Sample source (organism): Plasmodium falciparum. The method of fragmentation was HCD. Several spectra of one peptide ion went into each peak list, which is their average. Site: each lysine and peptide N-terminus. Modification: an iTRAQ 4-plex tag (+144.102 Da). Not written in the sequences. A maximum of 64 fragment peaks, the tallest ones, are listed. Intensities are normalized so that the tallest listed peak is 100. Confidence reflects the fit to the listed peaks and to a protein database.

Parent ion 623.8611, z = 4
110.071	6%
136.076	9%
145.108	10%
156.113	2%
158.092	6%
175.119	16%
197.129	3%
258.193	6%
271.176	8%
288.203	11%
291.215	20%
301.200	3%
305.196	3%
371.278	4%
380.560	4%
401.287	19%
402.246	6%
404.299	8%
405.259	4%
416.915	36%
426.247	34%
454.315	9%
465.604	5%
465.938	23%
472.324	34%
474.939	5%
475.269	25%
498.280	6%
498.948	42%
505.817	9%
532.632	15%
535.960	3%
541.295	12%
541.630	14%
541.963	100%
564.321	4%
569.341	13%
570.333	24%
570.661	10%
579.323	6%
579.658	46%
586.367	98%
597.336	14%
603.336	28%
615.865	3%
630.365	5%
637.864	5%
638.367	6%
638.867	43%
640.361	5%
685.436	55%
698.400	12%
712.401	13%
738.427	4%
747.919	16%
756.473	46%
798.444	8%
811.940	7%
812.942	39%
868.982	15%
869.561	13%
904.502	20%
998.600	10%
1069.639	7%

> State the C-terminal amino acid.
Residue: arginine (R).

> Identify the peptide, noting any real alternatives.
LLTHEKEHFAELAVNAILR, 0.99

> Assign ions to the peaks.
b11+++ at 541.96, y5 at 586.37, y6 at 685.44, b12+++ at 579.66, y7 at 756.47, b8++ at 638.87, b10+++ at 498.95, b3 at 472.32, b8+++ at 426.25, b13+++ at 603.34, b9+++ at 475.27, b7++ at 570.33, b13++ at 904.50, y3 at 401.29, y1 at 175.12, b10++ at 747.92, b12++ at 868.98, y5-NH3 at 569.34, y8 at 869.56, b9++ at 712.40, y2 at 288.20, cleaved tag at 145.11, y9 at 998.60, b3-H2O at 454.32, b6++ at 505.82, y2-NH3 at 271.18, y10 at 1069.64, imm. H at 110.07, y1-NH3 at 158.09, b1 at 258.19, int. EK at 402.25, int. THEK at 640.36, b5 at 738.43, b2 at 371.28, b7+++ at 380.56, b4++ at 305.20